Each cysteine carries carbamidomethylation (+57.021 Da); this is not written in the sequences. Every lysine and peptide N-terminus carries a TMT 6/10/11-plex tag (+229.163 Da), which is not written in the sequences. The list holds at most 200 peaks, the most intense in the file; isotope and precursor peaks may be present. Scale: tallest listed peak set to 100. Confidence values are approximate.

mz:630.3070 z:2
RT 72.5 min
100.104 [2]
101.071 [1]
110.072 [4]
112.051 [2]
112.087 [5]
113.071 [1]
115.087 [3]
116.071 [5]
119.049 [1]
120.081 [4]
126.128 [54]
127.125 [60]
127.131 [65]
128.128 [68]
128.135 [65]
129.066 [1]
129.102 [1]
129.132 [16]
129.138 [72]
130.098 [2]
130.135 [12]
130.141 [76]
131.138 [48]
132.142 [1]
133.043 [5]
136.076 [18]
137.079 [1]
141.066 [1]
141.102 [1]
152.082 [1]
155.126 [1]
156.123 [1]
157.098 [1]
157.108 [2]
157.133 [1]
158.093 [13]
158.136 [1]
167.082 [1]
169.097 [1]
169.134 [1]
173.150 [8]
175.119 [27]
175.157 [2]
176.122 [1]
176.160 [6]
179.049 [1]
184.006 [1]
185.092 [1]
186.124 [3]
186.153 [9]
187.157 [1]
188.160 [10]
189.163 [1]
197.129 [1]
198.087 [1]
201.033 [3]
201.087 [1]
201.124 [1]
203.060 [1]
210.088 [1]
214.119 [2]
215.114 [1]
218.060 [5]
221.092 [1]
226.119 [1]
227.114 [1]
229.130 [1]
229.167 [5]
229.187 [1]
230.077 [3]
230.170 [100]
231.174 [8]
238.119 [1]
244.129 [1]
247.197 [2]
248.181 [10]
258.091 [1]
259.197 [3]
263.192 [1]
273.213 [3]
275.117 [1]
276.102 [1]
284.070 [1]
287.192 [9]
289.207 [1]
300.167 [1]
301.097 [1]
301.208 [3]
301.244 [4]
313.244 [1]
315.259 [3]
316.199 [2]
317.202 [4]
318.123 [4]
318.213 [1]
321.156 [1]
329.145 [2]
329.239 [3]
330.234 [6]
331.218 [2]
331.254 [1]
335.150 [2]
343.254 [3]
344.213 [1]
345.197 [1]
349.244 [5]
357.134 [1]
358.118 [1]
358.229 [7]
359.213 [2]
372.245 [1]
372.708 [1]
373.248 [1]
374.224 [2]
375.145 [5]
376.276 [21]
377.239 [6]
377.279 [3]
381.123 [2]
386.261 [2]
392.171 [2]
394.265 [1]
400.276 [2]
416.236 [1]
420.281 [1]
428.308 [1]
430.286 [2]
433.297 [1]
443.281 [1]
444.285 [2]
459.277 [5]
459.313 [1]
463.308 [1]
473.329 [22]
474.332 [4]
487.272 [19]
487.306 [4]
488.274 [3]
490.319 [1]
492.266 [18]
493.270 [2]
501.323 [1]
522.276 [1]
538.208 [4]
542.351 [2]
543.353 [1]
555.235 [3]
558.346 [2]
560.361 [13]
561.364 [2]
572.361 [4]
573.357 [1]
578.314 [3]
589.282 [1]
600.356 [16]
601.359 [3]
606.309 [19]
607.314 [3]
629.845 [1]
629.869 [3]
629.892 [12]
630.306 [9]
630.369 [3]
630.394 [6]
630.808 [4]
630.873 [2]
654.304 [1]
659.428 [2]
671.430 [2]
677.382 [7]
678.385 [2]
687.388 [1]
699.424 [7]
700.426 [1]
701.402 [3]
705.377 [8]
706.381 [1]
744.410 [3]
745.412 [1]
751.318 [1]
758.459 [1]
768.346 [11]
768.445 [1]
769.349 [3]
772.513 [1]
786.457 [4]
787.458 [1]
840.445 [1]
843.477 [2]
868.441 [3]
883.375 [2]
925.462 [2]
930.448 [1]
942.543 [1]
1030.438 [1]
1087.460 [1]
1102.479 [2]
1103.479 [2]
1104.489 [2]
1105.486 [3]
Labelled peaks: y1 (175.119), y2 (335.150), y3 (392.171), y4 (555.235), y5 (654.304), y6 (768.346), y7 (883.375), b1 (377.239), b2 (492.266), b3 (606.309), b4 (705.377), b5 (868.441), b6 (925.462), y1-H2O (157.108), y1-NH3 (158.093), y2-NH3 (318.123), y3-NH3 (375.145), y4-NH3 (538.208), y6-NH3 (751.318), b3-NH3 (589.282), a1 (349.244), a3 (578.314), a4 (677.382), a5 (840.445), prec²⁺ (630.306), DNV internal (329.145), YGC internal (381.123), Imm-R-NH3 (112.087), Imm-F (120.081), Imm-C(cam) (133.043), Imm-Y (136.076), whole tag (230.170), reporter ion (126.128), reporter ion (127.125), reporter ion (127.131), reporter ion (128.128), reporter ion (128.135), reporter ion (129.132), reporter ion (129.138), reporter ion (130.135), reporter ion (130.141), reporter ion (131.138), reporter ion isotope (132.142), Imm-Y isotope (137.079), y1 isotope (176.122), whole tag isotope (231.174), b2 isotope (493.270), b3 isotope (607.314), prec²⁺ isotope (630.808), a4 isotope (678.385), b4 isotope (706.381), y6 isotope (769.349)
Proposed peptides:
#1 FDNVYGCR: secure
PTMs: only the fixed ones
Chemical formula: C52[13C]4H83N14[15N]O16S
Calculated monoisotopic mass: 1258.5967 Da
Intensity explained: 67%
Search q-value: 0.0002
Observed mass: 1258.599 Da
Stretches of unproven order: none

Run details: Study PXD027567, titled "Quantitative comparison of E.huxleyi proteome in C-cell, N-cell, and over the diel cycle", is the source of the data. Taxonomy: Emiliania huxleyi. Proteolytic enzyme: trypsin. MS instrument: Q Exactive HF | fragmentation: HCD.